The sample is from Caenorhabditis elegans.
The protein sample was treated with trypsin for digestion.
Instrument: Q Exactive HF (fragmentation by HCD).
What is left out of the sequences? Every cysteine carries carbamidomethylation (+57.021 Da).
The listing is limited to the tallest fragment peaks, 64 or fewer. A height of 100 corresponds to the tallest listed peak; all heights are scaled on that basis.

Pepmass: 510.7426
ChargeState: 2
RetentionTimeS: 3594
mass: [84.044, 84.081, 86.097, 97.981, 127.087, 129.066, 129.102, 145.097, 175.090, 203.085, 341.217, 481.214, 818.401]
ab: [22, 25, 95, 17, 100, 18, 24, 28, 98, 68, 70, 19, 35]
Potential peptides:
1) AMAAEAEATR: 60%
2) something unlisted: 40%
Neutral mass: 1019.471 Da
Labelled peaks:
- a2, 175.090
- b2, 203.085
- y8, 818.401
- immonium E-H2O, 84.044